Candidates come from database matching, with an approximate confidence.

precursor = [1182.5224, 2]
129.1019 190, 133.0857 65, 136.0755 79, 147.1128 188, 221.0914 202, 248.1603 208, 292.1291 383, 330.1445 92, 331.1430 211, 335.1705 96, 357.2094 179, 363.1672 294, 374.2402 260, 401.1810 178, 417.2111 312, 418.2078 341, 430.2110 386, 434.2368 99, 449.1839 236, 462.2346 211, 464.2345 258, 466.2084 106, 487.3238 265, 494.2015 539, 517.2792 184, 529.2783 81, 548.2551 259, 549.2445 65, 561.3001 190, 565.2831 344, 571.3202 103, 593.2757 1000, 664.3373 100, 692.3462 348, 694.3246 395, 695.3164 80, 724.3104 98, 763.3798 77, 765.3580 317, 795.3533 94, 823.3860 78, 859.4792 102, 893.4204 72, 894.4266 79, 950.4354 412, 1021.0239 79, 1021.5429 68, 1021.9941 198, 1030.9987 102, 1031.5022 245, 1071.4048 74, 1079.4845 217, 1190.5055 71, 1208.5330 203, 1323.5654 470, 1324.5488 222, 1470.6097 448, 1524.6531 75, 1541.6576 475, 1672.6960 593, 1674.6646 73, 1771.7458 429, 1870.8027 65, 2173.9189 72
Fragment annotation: 147.1128 y1 +K, 248.1603 y2 +T, 464.2345 y4 +TD, 694.3246 y6 +TE, 765.3580 y7 +A, 893.4204 y8 +Q, 950.4354 y9 +G, 1079.4845 y10 +E, 1208.5330 y11 +E, 1323.5654 y12 +D, 1470.6097 y13 +F, 1541.6576 y14 +A, 1672.6960 y15 +M, 1870.8027 y17 +VV, 221.0914 b2 +YG, 292.1291 b3 +A, 363.1672 b4 +A, 494.2015 b5 +M, 593.2757 b6 +V, 692.3462 b7 +V, 823.3860 b8 +M, 894.4266 b9 +A, 1771.7458 b17, 129.1019 y1-H2O, 1190.5055 y11-H2O, 1524.6531 y14-NH3, 335.1705 a4, 466.2084 a5, 565.2831 a6, 331.1430 int(GAAM), 136.0755 immonium Y
Matches:
1. YGAAMVVMAFDEEGQATETDTK | confident
Formula: C100H154N24O38S2
Monoisotopic mass: 2363.0297 Da
Mass error: +0.2 ppm
From protein: Methionine synthase (MTR, Q99707)

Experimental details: Sample: Homo sapiens. The protease used was trypsin. Acquired with HCD fragmentation.